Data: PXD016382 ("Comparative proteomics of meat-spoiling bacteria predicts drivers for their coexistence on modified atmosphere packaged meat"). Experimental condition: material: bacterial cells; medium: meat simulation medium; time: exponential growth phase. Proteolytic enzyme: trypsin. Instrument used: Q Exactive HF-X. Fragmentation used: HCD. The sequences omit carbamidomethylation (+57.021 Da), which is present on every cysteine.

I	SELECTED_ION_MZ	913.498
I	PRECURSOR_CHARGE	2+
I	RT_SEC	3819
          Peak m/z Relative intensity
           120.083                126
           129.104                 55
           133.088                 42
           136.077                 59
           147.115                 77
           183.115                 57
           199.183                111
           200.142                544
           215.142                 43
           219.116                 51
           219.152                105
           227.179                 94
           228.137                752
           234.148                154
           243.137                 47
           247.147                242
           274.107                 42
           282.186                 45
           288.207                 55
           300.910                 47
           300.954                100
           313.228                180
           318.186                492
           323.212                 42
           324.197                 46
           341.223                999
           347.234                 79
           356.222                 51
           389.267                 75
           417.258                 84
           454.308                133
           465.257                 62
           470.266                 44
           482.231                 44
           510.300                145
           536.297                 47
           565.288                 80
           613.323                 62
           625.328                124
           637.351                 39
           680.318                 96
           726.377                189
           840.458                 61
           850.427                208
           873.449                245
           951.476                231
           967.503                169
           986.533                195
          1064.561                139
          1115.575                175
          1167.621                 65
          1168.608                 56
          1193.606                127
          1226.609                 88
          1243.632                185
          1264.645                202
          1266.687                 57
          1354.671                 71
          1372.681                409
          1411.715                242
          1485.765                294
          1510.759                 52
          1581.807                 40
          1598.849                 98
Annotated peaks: {"341.223": "b3", "228.137": "b2", "200.142": "a2", "1372.681": "y11", "1485.765": "y12", "873.449": "y7", "986.533": "y8", "726.377": "y6", "1243.632": "y10", "313.228": "a3", "1115.575": "y9", "234.148": "y2", "510.300": "y4", "454.308": "b4", "120.083": "imm. F", "625.328": "y5", "199.183": "int(LL-CO)", "1598.849": "y13", "227.179": "int(LL)", "1226.609": "y10-NH3", "347.234": "y3", "147.115": "y1", "1354.671": "y11-H2O", "613.323": "y10-H2O 2+", "840.458": "b7", "136.077": "imm. Y", "129.104": "y1-H2O", "356.222": "int(LIE)", "243.137": "int(IE)", "324.197": "b3-NH3", "215.142": "int(IE-CO)", "323.212": "b3-H2O"}
Best match: NLLIEQELFTDYLSK, probability 0.99
Formula: C84H132N18O27 | Calculated monoisotopic mass: 1824.9509 Da | Share of listed intensity explained: 63% | Backbone bonds with an ion: 13 of 14